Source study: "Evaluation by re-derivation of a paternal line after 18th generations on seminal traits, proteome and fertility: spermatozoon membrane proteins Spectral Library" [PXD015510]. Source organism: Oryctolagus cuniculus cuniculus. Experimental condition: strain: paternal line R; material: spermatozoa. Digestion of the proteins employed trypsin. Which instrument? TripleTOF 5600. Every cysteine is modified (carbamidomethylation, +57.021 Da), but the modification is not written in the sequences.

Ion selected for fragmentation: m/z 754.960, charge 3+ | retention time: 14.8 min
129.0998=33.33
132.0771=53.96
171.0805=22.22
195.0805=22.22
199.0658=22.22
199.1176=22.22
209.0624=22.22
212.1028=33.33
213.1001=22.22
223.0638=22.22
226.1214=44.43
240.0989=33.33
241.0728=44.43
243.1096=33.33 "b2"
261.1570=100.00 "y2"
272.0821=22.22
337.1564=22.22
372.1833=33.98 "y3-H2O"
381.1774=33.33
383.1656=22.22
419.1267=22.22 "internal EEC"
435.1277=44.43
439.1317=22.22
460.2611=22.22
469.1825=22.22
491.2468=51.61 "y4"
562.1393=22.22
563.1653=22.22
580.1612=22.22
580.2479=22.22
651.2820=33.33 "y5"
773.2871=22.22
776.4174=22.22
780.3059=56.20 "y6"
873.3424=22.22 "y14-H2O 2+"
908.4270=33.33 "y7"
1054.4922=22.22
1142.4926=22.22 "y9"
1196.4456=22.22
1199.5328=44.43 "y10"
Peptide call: NQQEECDCGSFKECTENK
How sure: high
PTMs: only the fixed ones; Elemental formula: C87H135N27O38S3; Cleavages seen: 8 of 17; Observed mass: 2261.858 Da; Order not shown by the fragments: N1-Q2, Q3-C8, S10-F11, T15-E16, N17-K18